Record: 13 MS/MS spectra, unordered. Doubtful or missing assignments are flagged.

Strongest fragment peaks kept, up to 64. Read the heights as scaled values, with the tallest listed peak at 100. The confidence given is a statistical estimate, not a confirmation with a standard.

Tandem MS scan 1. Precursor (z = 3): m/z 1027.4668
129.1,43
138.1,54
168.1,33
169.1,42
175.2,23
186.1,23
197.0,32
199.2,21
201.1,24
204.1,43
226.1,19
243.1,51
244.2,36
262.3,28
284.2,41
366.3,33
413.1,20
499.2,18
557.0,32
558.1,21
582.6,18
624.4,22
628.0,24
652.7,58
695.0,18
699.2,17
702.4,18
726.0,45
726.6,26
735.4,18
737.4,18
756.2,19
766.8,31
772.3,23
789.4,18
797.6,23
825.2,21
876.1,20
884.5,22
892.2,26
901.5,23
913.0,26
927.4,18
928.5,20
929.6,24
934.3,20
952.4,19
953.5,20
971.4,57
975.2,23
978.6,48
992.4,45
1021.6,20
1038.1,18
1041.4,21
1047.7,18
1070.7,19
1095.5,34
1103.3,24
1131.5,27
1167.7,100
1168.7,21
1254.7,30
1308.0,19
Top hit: SLGYHGSSYS[+79.9663]PEGVEPVSPVSSPSLTHDK
Chance of being right: 0.98
Alternative assignments: none close
Measured neutral mass: 3079.379 Da
Residues whose order the peaks leave open: S1-L2, G3-S8, S10-E15, P16-V17, P23-H27, D28-K29
Annotation: 1167.7 is y11, 652.7 is b13-H3PO4++, 971.4 is y9, 726.0 is y14++, 129.1 is y1-H2O, 766.8 is b15-H3PO4++, 1254.7 is y12, 262.3 is y2, 201.1 is b2, 628.0 is y12++, 797.6 is y7, 624.4 is b12-H3PO4++, 884.5 is y8, 1168.7 is y11 iso1, 953.5 is y9-H2O, 1070.7 is y10, 952.4 is b9, 702.4 is b7 or b14-H3PO4++, 789.4 is b8

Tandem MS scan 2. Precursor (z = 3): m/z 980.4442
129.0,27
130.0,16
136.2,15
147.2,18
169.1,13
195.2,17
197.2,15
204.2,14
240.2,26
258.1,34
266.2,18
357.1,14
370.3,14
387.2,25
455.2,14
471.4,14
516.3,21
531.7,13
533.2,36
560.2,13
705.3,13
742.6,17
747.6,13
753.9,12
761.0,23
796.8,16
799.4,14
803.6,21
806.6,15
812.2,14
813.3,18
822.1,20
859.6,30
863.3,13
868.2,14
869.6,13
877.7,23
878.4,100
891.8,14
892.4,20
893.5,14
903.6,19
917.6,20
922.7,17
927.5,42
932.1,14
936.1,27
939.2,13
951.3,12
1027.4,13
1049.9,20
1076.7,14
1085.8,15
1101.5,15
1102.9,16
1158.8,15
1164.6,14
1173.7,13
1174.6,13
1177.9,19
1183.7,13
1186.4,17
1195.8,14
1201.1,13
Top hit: QEVNPVRQEIESETTS[+79.9663]EEQIQEEK
Chance of being right: 0.35
Alternative assignments: QEVNPVRQEIES[+79.9663]ETTSEEQIQEEK (0.35); QEVNPVRQEIESET[+79.9663]TSEEQIQEEK (0.15); QEVNPVRQEIESETT[+79.9663]SEEQIQEEK (0.10)
The fragments leave the site open.
Measured neutral mass: 2938.311 Da
Annotation (best match): 533.2 is y4, 258.1 is b2, 240.2 is b2-H2O, 387.2 is y3-H2O, 516.3 is y4-NH3, 903.6 is y7, 147.2 is y1, 1186.4 is y20-H3PO4++ or y19++, 1101.5 is y9-H3PO4, 471.4 is b4, 357.1 is b3, 705.3 is b12++

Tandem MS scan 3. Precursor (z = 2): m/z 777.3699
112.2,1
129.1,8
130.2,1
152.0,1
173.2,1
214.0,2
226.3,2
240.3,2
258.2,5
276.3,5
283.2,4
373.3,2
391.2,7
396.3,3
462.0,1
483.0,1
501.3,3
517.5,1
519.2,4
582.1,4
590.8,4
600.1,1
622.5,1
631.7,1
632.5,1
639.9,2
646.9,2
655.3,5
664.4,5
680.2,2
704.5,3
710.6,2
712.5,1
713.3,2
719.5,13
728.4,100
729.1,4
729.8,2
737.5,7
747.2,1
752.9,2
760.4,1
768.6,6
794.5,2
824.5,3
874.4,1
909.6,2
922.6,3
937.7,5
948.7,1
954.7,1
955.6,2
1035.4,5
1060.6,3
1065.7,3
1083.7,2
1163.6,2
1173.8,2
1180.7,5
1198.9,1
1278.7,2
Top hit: GRRS[+79.9663]SLPVTEDEK
Chance of being right: 0.75
Alternative assignments: none close
Measured neutral mass: 1552.725 Da
Annotation: 728.4 is prec-H3PO4++, 719.5 is b6-H2O, 129.1 is y1-H2O, 737.5 is b6, 391.2 is y3, 768.6 is prec-H2O++, 276.3 is y2, 258.2 is y2-H2O, 1180.7 is b11-H3PO4, 519.2 is b4-H2O, 590.8 is b11-H3PO4++, 1065.7 is b10-H3PO4, 1163.6 is b10

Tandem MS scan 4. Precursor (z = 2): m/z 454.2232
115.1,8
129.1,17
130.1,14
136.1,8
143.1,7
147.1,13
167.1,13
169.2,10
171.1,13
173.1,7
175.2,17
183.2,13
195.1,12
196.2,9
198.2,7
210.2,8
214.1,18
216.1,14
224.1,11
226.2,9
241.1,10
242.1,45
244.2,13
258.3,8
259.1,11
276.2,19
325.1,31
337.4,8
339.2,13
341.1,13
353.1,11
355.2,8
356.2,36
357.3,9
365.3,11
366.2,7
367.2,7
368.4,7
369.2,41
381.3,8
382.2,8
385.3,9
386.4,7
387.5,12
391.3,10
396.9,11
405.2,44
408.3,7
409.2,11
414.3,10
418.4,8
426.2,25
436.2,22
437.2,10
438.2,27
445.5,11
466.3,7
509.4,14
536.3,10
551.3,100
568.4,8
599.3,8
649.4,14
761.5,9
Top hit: VAAPNLS[+79.9663]R
Chance of being right: 0.99
Alternative assignments: none close
Measured neutral mass: 906.432 Da
Residues whose order the peaks leave open: V1-A2, N5-S7
Annotation: 242.1 is b3, 405.2 is prec-H3PO4++, 369.2 is y6++, 325.1 is y2-NH3 or y5-H2O++, 436.2 is b5-NH3, 214.1 is a3, 175.2 is y1, 244.2 is y2-H3PO4, 171.1 is b2, 339.2 is b4, 224.1 is b3-H2O, 445.5 is prec-H2O++, 568.4 is y5-H3PO4, 143.1 is a2

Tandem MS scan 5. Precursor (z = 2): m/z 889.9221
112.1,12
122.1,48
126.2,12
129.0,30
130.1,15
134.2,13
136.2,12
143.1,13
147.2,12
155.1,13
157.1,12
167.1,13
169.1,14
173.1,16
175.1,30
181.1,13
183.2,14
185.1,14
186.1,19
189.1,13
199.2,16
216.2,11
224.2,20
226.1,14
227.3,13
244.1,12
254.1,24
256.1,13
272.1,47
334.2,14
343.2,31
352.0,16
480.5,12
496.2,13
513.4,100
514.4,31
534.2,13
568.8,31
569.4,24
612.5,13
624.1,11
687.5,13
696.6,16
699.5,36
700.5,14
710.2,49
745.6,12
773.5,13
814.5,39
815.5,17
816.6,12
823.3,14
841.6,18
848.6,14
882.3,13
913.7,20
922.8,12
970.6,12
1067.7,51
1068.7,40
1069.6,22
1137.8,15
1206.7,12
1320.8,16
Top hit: TSTAPSS[+79.9663]PGVDSVPLQR
Chance of being right: 0.95
Alternative assignments: none close
Measured neutral mass: 1777.830 Da
Residues whose order the peaks leave open: T1-S2, P5-S7, P14-Q16
Annotation: 513.4 is y4, 1067.7 is y10, 710.2 is y13++, 272.1 is b3-H2O, 1068.7 is y10 iso1, 814.5 is y7, 699.5 is y6, 568.8 is y11-H3PO4++, 514.4 is y4 iso1, 343.2 is b4-H2O, 175.1 is y1, 913.7 is y8, 815.5 is y7 iso1, 1320.8 is y13-H3PO4, 696.6 is y14-H3PO4++, 700.5 is y6 iso1, 612.5 is y5, 189.1 is b2, 157.1 is y1-H2O, 745.6 is y14++, 970.6 is y9

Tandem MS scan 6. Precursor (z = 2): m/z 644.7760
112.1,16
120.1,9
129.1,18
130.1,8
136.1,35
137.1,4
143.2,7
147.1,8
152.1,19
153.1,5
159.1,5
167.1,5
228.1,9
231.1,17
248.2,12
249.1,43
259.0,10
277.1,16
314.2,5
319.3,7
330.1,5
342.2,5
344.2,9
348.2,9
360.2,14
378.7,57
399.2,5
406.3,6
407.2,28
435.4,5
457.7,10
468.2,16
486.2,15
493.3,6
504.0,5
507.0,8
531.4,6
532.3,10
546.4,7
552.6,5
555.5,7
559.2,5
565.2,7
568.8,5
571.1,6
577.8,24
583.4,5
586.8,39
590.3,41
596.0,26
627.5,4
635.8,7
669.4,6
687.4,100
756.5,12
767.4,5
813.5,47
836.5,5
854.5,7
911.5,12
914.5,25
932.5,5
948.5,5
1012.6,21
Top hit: EFTGS[+79.9663]PPSSATK
Chance of being right: 0.99
Alternative assignments: none close
Measured neutral mass: 1287.537 Da
Residues whose order the peaks leave open: E1-F2
Annotation: 687.4 is y7, 378.7 is y8-H3PO4++, 813.5 is y9-H3PO4, 249.1 is a2, 590.3 is y6, 407.2 is a4 or y9-H3PO4++, 596.0 is prec-H3PO4++, 914.5 is y10-H3PO4, 1012.6 is y10, 129.1 is y1-H2O, 231.1 is y2-NH3, 277.1 is b2, 360.2 is b3-H2O, 756.5 is y8-H3PO4, 248.2 is y2, 911.5 is y9, 457.7 is y10-H3PO4++, 259.0 is b2-H2O, 344.2 is y7++, 120.1 is imm(F), 147.1 is y1, 507.0 is y10++, 635.8 is prec-H2O++, 319.3 is y3, 854.5 is y8, 493.3 is y5, 531.4 is y11-H3PO4++, 406.3 is y4, 669.4 is y7-H2O, 504.0 is b5-H3PO4, 836.5 is y8-H2O, 435.4 is b4

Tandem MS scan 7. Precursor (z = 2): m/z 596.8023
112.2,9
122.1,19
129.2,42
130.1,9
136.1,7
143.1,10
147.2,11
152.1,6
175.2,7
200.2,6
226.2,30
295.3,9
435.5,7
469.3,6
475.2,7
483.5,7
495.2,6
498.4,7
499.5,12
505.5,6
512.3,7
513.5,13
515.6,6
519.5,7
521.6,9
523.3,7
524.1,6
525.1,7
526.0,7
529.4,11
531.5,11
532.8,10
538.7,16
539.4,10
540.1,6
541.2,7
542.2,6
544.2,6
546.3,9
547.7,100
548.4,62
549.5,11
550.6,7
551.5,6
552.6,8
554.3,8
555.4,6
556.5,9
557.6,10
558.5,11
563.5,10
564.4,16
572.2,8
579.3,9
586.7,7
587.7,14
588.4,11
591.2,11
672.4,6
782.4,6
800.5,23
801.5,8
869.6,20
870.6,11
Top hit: QPS[+79.9663]KPEIVSK
Chance of being right: 0.85
Alternative assignments: QPSKPEIVS[+79.9663]K (0.15)
The fragments leave the site open.
Measured neutral mass: 1191.590 Da
Residues whose order the peaks leave open: P5-S9
Annotation (best match): 547.7 is prec-H3PO4++, 129.2 is y1-H2O, 226.2 is b2, 800.5 is y7, 869.6 is y8-H3PO4, 587.7 is prec-H2O++, 870.6 is y8-H3PO4 iso1, 147.2 is y1, 532.8 is y9++, 295.3 is b3-H3PO4, 801.5 is y7 iso1, 435.5 is y8-H3PO4++, 782.4 is y7-H2O, 672.4 is y6

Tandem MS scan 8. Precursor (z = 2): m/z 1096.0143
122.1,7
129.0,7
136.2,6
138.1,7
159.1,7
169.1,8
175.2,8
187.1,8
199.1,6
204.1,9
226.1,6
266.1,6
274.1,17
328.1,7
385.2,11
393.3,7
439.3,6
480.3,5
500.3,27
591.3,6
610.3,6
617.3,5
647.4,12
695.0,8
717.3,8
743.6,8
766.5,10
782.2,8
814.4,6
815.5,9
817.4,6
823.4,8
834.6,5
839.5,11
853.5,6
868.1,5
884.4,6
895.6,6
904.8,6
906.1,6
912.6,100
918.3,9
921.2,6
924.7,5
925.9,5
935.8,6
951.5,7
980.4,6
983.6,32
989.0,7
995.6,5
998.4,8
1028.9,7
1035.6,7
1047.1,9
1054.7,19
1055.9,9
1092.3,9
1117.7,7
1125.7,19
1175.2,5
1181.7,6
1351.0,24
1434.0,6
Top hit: SVATGPM[+15.9949]T[+79.9663]PQAAAPPAFPEVR
Chance of being right: 0.90
Alternative assignments: SVAT[+79.9663]GPM[+15.9949]TPQAAAPPAFPEVR (0.05)
The fragments leave the site open.
Measured neutral mass: 2190.014 Da
Residues whose order the peaks leave open: S1-V2, A3-M7, P9-Q10, P15-A16, P18-E19
Annotation (best match): 912.6 is y8, 983.6 is y9, 500.3 is y4, 1351.0 is y13, 1054.7 is y10, 1125.7 is y11, 274.1 is y2, 647.4 is y5, 839.5 is y16-H3PO4++, 385.2 is y3-H2O, 766.5 is y14++, 1055.9 is y10 iso1, 815.5 is y7, 1047.1 is prec-H3PO4++, 169.1 is b2-H2O, 743.6 is b8-H3PO4, 175.2 is y1, 823.4 is b8-H2O, 187.1 is b2, 159.1 is a2, 895.6 is y8-NH3, 1181.7 is b13-H3PO4, 868.1 is y17-H3PO4++

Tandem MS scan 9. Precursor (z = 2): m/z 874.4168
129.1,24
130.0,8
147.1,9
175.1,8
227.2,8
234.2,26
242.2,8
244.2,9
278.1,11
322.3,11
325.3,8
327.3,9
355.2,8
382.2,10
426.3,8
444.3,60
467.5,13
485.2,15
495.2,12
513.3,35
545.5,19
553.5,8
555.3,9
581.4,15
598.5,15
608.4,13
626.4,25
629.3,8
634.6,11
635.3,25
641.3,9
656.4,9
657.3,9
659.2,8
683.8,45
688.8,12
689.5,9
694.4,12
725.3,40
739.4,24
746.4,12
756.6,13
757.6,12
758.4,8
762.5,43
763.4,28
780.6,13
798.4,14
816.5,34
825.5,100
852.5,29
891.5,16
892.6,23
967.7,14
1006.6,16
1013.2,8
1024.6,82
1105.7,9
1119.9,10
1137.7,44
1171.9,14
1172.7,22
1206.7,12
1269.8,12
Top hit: ASDGS[+79.9663]LLGDLGHTPLSK
Chance of being right: 0.85
Alternative assignments: AS[+79.9663]DGSLLGDLGHTPLSK (0.10)
The fragments leave the site open.
Measured neutral mass: 1746.819 Da
Residues whose order the peaks leave open: A1-L6, G11-H12, P14-L15
Annotation (best match): 825.5 is prec-H3PO4++, 1024.6 is y10, 444.3 is y4, 1137.7 is y11, 513.3 is b6-H3PO4, 852.5 is y8, 234.2 is y2, 626.4 is b7-H3PO4, 129.1 is y1-H2O, 739.4 is y7, 545.5 is y5, 798.4 is b9-H3PO4, 967.7 is y9, 1206.7 is b13-H3PO4, 746.4 is y15-H3PO4++, 147.1 is y1, 426.3 is y4-H2O, 553.5 is b12-H3PO4++

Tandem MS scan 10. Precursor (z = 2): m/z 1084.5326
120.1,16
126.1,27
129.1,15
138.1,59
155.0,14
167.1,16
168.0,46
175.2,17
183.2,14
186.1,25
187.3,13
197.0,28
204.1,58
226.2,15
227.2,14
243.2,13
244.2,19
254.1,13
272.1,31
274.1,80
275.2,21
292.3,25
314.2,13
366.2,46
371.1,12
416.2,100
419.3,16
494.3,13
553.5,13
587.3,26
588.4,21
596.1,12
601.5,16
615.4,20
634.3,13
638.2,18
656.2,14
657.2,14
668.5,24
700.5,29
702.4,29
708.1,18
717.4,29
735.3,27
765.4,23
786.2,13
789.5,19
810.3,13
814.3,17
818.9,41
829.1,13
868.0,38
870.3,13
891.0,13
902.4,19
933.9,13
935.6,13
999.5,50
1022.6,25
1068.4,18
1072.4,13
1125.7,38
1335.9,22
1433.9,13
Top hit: TFGGAPGFPLGS[+79.9663]PLSSPVFPR
Chance of being right: 0.99
Alternative assignments: none close
Measured neutral mass: 2167.051 Da
Residues whose order the peaks leave open: T1-A5, P6-F8, P9-S12, P17-V18
Annotation: 416.2 is b5-H2O, 999.5 is y9, 818.9 is y16-H3PO4++, 868.0 is y16++, 1125.7 is y11-H3PO4, 272.1 is y2, 717.4 is b8-H2O or y13++, 702.4 is y6, 735.3 is b8, 668.5 is y13-H3PO4++, 615.4 is y5, 789.5 is y7, 902.4 is y8, 175.2 is y1, 814.3 is b9-H2O, 120.1 is imm(F), 419.3 is y3, 254.1 is y2-H2O

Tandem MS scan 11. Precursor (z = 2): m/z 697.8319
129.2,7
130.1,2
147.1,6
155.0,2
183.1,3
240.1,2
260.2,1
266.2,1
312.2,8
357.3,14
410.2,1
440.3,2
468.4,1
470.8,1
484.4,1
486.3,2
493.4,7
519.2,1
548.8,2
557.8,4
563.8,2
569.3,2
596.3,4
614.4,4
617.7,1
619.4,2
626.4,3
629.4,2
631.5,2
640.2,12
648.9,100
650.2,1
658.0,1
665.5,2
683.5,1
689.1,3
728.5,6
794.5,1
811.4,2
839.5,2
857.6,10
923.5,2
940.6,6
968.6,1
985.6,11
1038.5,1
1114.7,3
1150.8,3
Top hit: no peptide assigned
Measured neutral mass: 1393.649 Da

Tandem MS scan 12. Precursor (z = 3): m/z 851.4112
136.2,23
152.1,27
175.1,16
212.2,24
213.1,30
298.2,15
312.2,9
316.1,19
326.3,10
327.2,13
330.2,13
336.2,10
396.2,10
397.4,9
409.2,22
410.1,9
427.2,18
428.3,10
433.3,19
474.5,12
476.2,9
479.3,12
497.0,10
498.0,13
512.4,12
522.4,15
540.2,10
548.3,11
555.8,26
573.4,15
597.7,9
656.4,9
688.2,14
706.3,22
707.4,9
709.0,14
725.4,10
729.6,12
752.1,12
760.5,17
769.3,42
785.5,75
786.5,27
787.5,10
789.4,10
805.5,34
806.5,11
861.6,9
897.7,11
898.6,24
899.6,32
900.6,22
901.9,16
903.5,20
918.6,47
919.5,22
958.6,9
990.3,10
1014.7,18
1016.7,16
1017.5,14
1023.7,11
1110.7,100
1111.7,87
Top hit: not identified
Measured neutral mass: 2551.212 Da

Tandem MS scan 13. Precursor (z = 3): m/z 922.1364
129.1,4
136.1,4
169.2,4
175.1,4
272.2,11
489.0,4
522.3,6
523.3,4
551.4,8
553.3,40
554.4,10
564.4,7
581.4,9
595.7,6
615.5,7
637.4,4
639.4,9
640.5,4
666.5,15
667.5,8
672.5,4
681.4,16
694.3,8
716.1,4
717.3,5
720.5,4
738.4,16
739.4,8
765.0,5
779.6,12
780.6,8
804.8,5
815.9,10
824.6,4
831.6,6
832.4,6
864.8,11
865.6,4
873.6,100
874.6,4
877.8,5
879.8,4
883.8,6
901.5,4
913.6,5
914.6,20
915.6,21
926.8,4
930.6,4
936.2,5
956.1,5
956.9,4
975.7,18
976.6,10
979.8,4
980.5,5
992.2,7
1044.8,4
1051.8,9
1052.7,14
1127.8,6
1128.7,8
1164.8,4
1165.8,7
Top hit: no reliable match
Measured neutral mass: 2763.387 Da

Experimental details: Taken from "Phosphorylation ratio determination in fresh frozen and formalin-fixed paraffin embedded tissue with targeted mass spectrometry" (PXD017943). The sample was taken from Homo sapiens. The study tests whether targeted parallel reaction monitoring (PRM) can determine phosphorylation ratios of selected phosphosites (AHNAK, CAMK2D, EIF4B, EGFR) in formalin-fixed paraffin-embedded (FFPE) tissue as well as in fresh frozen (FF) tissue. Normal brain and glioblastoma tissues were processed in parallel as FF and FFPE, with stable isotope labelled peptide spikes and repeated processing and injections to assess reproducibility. Mass spectrometer used: Orbitrap Fusion Lumos. Fragment masses are of low resolution, good to about 0.5 m/z.